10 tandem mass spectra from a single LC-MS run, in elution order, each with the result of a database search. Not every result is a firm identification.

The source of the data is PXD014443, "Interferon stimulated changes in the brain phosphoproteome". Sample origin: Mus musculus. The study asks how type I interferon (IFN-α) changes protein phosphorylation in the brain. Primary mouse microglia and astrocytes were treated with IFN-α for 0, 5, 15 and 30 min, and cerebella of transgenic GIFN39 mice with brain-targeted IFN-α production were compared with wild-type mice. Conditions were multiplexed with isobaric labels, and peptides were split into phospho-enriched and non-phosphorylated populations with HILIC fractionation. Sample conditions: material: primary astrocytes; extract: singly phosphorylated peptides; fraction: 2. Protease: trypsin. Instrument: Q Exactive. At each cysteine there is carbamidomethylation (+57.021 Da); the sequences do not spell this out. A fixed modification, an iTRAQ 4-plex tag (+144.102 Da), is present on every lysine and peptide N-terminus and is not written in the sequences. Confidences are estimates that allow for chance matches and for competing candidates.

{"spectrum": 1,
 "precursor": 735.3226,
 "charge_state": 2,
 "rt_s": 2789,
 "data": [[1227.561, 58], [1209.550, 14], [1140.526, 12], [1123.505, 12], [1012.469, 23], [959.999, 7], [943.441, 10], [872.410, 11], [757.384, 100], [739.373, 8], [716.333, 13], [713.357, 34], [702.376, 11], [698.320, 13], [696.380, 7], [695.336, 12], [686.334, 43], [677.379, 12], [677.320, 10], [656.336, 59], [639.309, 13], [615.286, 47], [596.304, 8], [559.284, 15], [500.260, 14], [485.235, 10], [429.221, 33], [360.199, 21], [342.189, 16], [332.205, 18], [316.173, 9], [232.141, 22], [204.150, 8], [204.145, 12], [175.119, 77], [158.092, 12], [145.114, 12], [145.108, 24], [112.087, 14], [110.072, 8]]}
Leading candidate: SQS[Phospho]ADTPGPTER
Confidence in the match: near certain, 99%
Modifications: phosphorylation on S3 | Elemental formula: C53[13C]3H93N17[15N]O26P | Protein match: Homer protein homolog 3 (Homer3, Q99JP6) | Residues: 157-168 | Taxon: Mus musculus | Precursor neutral mass: 1468.631 Da | Order not fixed by the main ion series: G8-E11
Labelled peaks: 112.09 [imm(R-NH3)]; 145.11 [tag ion]; 158.09 [y1-NH3]; 175.12 [y1]; 204.15 [a1]; 232.14 [b1]; 332.21 [a2]; 342.19 [b2-H2O]; 360.20 [b2]; 429.22 [b3-H3PO4]; 485.24 [y4-NH3]; 500.26 [b4-H3PO4]; 559.28 [y5]; 615.29 [b5-H3PO4]; 639.31 [y6-NH3]; 656.34 [y6]; 686.33 [prec-H3PO4²⁺]; 716.33 [b6-H3PO4]; 739.37 [y7-H2O]; 757.38 [y7]; 872.41 [y8]; 943.44 [y9]; 1012.47 [y10-H3PO4]; 1140.53 [y11-H3PO4]

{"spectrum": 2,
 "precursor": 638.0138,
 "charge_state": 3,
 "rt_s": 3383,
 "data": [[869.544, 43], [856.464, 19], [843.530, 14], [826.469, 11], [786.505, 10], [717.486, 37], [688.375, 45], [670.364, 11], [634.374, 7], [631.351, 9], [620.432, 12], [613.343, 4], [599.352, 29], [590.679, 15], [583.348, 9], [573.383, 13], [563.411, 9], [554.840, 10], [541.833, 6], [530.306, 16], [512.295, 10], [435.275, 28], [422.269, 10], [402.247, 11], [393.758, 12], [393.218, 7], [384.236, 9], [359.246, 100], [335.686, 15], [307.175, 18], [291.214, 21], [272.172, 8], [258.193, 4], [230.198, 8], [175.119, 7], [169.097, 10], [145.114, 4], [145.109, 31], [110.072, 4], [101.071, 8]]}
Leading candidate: LGSQTGPAATS[Phospho]PGKK
Confidence in the match: near certain, 99%
Modifications: phosphorylation on S11 | Elemental formula: C71[13C]9H139N21[15N]3O27P | Protein match: Rho GTPase-activating protein 22 (Arhgap22, Q8BL80) | Residues: 414-428 | Taxon: Mus musculus | Precursor neutral mass: 1911.020 Da | Order not fixed by the main ion series: G2-S3, P7-A8, A9-S11
Labelled peaks: 101.07 [imm(Q)]; 145.11 [tag ion]; 169.10 [internal-PA]; 230.20 [a1]; 258.19 [b1]; 291.21 [y1]; 359.25 [y4²⁺]; 384.24 [b3-H2O]; 393.76 [y5-H3PO4²⁺]; 402.25 [b3]; 512.30 [b4-H2O]; 530.31 [b4]; 563.41 [y2]; 613.34 [b5-H2O]; 620.43 [y3]; 631.35 [b5]; 670.36 [b6-H2O]; 688.38 [b6]; 717.49 [y4]; 786.51 [y5-H3PO4]; 856.46 [b8]

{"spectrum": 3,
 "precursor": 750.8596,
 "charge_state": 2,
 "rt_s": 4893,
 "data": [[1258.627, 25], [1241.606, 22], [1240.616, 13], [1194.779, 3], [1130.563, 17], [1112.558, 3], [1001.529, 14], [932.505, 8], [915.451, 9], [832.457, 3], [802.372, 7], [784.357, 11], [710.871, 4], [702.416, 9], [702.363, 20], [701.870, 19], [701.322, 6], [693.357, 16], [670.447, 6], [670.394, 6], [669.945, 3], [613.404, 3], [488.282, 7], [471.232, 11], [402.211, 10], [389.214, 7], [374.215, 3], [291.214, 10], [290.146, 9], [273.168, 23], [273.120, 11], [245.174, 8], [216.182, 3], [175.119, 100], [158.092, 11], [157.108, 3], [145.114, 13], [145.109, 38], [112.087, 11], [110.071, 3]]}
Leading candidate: QES[Phospho]TETLVVDR
Confidence in the match: near certain, 98%
Modifications: phosphorylation on S3 | Elemental formula: C56[13C]3H102N16[15N]O26P | Protein match: TRAF3-interacting protein 1 (Traf3ip1, Q149C2) | Residues: 407-417 | Taxon: Mus musculus | Precursor neutral mass: 1499.705 Da | Order not fixed by the main ion series: T4-E5, T6-L7
Labelled peaks: 112.09 [imm(R-NH3)]; 145.11 [tag ion]; 157.11 [y1-H2O]; 158.09 [y1-NH3]; 175.12 [y1]; 245.17 [a1]; 273.12 [y2-NH3]; 273.17 [b1]; 290.15 [y2]; 374.22 [a2]; 389.21 [y3]; 402.21 [b2]; 471.23 [b3-H3PO4]; 488.28 [y4]; 701.32 [b5-H3PO4]; 701.87 [prec-H3PO4²⁺]; 702.42 [y6]; 802.37 [b6-H3PO4]; 915.45 [b7-H3PO4]; 932.51 [y8]; 1001.53 [y9-H3PO4]; 1130.56 [y10-H3PO4]

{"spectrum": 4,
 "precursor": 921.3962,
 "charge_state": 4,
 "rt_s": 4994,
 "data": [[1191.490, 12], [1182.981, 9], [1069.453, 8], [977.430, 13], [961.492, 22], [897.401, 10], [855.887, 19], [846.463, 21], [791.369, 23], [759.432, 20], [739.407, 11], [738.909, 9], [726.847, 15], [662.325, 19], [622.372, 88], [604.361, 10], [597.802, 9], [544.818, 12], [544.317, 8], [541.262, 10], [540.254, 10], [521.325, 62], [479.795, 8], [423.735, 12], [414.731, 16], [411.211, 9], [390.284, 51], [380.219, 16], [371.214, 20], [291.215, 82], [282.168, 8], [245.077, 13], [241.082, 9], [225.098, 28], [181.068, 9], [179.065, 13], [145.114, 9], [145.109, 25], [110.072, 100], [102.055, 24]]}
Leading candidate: HEEQQRELEEEEENS[Phospho]DEDELDSHTMVK
Confidence in the match: near certain, 99%
Modifications: phosphorylation on S15 | Elemental formula: C140[13C]6H229N40[15N]2O65PS | Protein match: Serine/threonine-protein kinase 3 (Stk3, Q9JI10) | Residues: 302-328 | Taxon: Mus musculus | Precursor neutral mass: 3681.556 Da | Order not fixed by the main ion series: Q4-E7, E13-N14, S15-L20
Labelled peaks: 102.06 [imm(E)]; 110.07 [imm(H)]; 145.11 [tag ion]; 225.10 [internal-SH]; 245.08 [internal-DE]; 282.17 [b1]; 291.22 [y1]; 371.21 [y5-H2O²⁺]; 380.22 [y5²⁺]; 390.28 [y2]; 411.21 [b2]; 414.73 [y6-H2O²⁺]; 423.74 [y6²⁺]; 521.33 [y3]; 540.25 [b3]; 541.26 [b7²⁺]; 597.80 [b8²⁺]; 604.36 [y4-H2O]; 622.37 [y4]; 662.33 [b9²⁺]; 726.85 [b10²⁺]; 759.43 [y5]; 791.37 [b11²⁺]; 846.46 [y6]; 855.89 [b12²⁺]; 961.49 [y7]; 977.43 [b14²⁺]; 1069.45 [b16-H3PO4²⁺]; 1191.49 [b18-H3PO4²⁺]

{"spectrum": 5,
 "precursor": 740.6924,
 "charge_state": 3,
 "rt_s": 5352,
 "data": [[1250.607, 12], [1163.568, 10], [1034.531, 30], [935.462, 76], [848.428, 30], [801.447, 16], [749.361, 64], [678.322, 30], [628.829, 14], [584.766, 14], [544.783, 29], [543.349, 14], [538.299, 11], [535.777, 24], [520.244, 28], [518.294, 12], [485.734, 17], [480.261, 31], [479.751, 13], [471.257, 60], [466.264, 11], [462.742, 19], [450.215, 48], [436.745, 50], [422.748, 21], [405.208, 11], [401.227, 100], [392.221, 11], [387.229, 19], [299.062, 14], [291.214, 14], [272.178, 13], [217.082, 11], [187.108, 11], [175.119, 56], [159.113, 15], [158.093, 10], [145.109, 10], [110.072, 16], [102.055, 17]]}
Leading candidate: KGS[Phospho]SGNASEVSVACLTER
Confidence in the match: very likely, 95%
Modifications: phosphorylation on S3 | Elemental formula: C81[13C]6H151N26[15N]2O35PS | Protein match: Cytospin-A (Specc1l, Q2KN98) | Residues: 383-400 | Taxon: Mus musculus | Precursor neutral mass: 2219.055 Da | Order not fixed by the main ion series: K1-N6, T16-E17
Labelled peaks: 102.06 [imm(E)]; 145.11 [tag ion]; 158.09 [y1-NH3]; 159.11 [internal-VS-CO]; 175.12 [y1]; 187.11 [internal-VS]; 217.08 [internal-SE]; 272.18 [b3-H3PO4²⁺]; 401.23 [b6-H3PO4²⁺]; 405.21 [y3]; 436.75 [b7-H3PO4²⁺]; 450.22 [b6²⁺]; 480.26 [b8-H3PO4²⁺]; 485.73 [b7²⁺]; 518.29 [y4]; 520.24 [b8-H2O²⁺]; 543.35 [b3-H3PO4]; 544.78 [b9-H3PO4²⁺]; 584.77 [b9-H2O²⁺]; 678.32 [y5]; 749.36 [y6]; 801.45 [b6-H3PO4]; 848.43 [y7]; 935.46 [y8]; 1034.53 [y9]; 1163.57 [y10]; 1250.61 [y11]

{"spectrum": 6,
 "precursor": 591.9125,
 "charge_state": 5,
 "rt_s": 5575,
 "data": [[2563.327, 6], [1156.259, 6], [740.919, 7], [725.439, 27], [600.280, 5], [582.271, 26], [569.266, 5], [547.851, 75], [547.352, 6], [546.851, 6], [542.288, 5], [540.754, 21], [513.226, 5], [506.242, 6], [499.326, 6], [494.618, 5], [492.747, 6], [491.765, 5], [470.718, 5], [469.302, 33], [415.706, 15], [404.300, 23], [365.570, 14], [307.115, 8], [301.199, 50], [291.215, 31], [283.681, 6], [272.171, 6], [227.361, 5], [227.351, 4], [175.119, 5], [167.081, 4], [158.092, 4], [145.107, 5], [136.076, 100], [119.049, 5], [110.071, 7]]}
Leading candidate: VRS[Phospho]PPSYSTLYPSSDPKPSHLK
Confidence in the match: very likely, 85%
Modifications: phosphorylation on S3 | Elemental formula: C122[13C]9H208N32[15N]3O40P | Protein match: Synaptopodin (Synpo, Q8CC35) | Residues: 565-586 | Taxon: Mus musculus | Precursor neutral mass: 2954.526 Da | Order not fixed by the main ion series: V1-Y7, S8-T9, L10-Y11, P12-D15, P18-H20
Labelled peaks: 110.07 [imm(H)]; 136.08 [imm(Y)]; 283.68 [b4-H3PO4²⁺]; 291.22 [y1]; 365.57 [y7³⁺]; 404.30 [y2]; 415.71 [b6-H2O²⁺]; 469.30 [b3-H3PO4]; 499.33 [y6²⁺]; 506.24 [b7²⁺]; 540.75 [b8-H2O²⁺]; 547.85 [y7²⁺]; 600.28 [b9²⁺]; 725.44 [y5]; 740.92 [y11²⁺]

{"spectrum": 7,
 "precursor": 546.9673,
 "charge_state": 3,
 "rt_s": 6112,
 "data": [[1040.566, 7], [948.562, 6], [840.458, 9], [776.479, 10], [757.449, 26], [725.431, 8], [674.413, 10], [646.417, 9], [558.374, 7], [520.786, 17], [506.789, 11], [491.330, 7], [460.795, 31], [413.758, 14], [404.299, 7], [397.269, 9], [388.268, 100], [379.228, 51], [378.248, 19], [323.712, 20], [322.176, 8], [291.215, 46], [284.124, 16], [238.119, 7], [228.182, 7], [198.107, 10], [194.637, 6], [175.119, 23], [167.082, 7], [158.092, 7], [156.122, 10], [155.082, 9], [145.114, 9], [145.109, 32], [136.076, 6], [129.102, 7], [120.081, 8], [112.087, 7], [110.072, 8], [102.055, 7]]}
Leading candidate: RIPYT[Phospho]PGEIPK
Confidence in the match: near certain, 99%
Modifications: phosphorylation on T5 | Elemental formula: C67[13C]6H120N17[15N]2O21P | Protein match: UDP-glucose 6-dehydrogenase (Ugdh, O70475) | Residues: 470-480 | Taxon: Mus musculus | Precursor neutral mass: 1637.880 Da | Order not fixed by the main ion series: R1-Y4, T5-I9
Labelled peaks: 102.06 [imm(E)]; 112.09 [imm(R-NH3)]; 136.08 [imm(Y)]; 145.11 [tag ion]; 155.08 [internal-PG]; 194.64 [y2²⁺]; 284.12 [internal-PGE]; 291.22 [y1]; 379.23 [b5-H3PO4²⁺]; 388.27 [y2]; 397.27 [b2-NH3]; 520.79 [b8-H3PO4²⁺]; 646.42 [a4]; 674.41 [b4]; 757.45 [b5-H3PO4]; 1040.57 [b8-H3PO4]

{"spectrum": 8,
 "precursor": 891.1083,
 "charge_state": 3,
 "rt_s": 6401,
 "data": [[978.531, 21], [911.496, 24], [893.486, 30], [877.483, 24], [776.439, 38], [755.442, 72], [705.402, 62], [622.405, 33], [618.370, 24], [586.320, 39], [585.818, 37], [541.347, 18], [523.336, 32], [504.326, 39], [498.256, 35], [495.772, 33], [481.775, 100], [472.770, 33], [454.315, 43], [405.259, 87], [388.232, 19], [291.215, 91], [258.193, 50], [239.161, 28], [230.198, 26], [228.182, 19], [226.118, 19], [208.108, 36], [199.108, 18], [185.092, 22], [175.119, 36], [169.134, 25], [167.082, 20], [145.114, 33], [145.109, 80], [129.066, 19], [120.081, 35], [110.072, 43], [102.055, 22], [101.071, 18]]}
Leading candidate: LPVSVDSS[Phospho]PPTAGSSSTTASNVNK
Confidence in the match: likely, 70%
Competing matches: LPVSVDS[Phospho]SPPTAGSSSTTASNVNK (long shot, 25%)
The site of the modification is ambiguous.
Precursor neutral mass: 2670.303 Da
Labelled peaks under the best match: 101.07 [internal-AG-CO]; 129.07 [internal-AG]; 145.11 [tag ion]; 199.11 [internal-PT]; 230.20 [a1]; 258.19 [b1]; 291.22 [y1]; 388.23 [y2-NH3]; 405.26 [y2]; 454.32 [b3]; 498.26 [internal-PVSVD]; 504.33 [y3]; 523.34 [b4-H2O]; 541.35 [b4]; 618.37 [y4]; 622.41 [b5-H2O]; 705.40 [y5]; 755.44 [b6]; 776.44 [y6]; 877.48 [y7]; 911.50 [b8-H3PO4]; 978.53 [y8]

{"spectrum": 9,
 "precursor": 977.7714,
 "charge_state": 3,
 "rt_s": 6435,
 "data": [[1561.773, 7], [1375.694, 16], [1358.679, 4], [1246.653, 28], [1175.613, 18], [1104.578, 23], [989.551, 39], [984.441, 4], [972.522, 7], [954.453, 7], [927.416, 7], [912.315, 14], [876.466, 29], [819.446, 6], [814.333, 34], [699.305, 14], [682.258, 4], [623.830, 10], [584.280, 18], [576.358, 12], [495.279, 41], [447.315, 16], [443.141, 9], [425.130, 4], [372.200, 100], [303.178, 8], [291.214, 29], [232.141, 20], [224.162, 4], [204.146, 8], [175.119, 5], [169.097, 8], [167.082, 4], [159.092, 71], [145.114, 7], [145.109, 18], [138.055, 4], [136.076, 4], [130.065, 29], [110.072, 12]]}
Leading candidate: SAS[Phospho]PDDDLGSSNWEAADLGNEERK
Confidence in the match: near certain, 99%
Modifications: phosphorylation on S3 | Elemental formula: C112[13C]6H184N33[15N]2O50P | Protein match: Small acidic protein (Smap, Q9R0P4) | Residues: 15-38 | Taxon: Mus musculus | Precursor neutral mass: 2930.292 Da | Order not fixed by the main ion series: S3-D5, L8-N12, N20-E21
Labelled peaks: 145.11 [tag ion]; 159.09 [imm(W)]; 204.15 [a1]; 224.16 [y2²⁺]; 232.14 [b1]; 291.21 [y1]; 303.18 [b2]; 372.20 [b3-H3PO4]; 443.14 [internal-PDDD]; 447.32 [y2]; 495.28 [y7²⁺]; 576.36 [y3]; 584.28 [b5-H3PO4]; 623.83 [y10²⁺]; 682.26 [b5]; 699.31 [b6-H3PO4]; 814.33 [b7-H3PO4]; 819.45 [y5]; 876.47 [y6]; 912.32 [b7]; 927.42 [b8-H3PO4]; 972.52 [y7-NH3]; 984.44 [b9-H3PO4]; 989.55 [y7]; 1104.58 [y8]; 1175.61 [y9]; 1246.65 [y10]; 1358.68 [y11-NH3]; 1375.69 [y11]; 1561.77 [y12]

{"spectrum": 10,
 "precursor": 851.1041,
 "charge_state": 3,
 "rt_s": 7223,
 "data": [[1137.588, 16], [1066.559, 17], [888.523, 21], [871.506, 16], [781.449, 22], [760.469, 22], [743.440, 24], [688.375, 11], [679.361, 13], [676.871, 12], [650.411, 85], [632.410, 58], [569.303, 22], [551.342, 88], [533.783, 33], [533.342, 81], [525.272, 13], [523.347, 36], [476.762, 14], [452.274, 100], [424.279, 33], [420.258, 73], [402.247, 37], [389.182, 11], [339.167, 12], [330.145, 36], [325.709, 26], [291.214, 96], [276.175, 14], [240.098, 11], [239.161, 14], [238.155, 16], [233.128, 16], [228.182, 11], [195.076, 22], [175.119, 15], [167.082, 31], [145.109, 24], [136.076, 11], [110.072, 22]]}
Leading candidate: LGHVVMGNNAVS[Phospho]PYQQVIEK
Confidence in the match: very likely, 95%
Competing matches: LGHVVMGNNAVSPY[Phospho]QQVIEK (long shot, 5%)
The site of the modification is ambiguous.
Modifications: phosphorylation on S12 | Elemental formula: C104[13C]6H180N29[15N]2O34PS | Protein match: Eukaryotic translation initiation factor 3 subunit E (Eif3e, P60229) | Residues: 388-407 | Taxon: Mus musculus | Precursor neutral mass: 2550.290 Da | Order not fixed by the main ion series: L1-H3, G7-N8, V11-Y14
Labelled peaks under the best match: 110.07 [imm(H)]; 136.08 [imm(Y)]; 145.11 [tag ion]; 276.18 [b4²⁺]; 291.21 [y1]; 325.71 [b5²⁺]; 389.18 [internal-PYQ]; 402.25 [y2-H2O]; 420.26 [y2]; 424.28 [a3]; 452.27 [b3]; 476.76 [b8²⁺]; 523.35 [a4]; 525.27 [b9-NH3²⁺]; 533.34 [y3]; 533.78 [b9²⁺]; 551.34 [b4]; 569.30 [b10²⁺]; 632.41 [y4]; 650.41 [b5]; 743.44 [y5-NH3]; 760.47 [y5]; 781.45 [b6]; 871.51 [y6-NH3]; 888.52 [y6]; 1066.56 [b9]; 1137.59 [b10]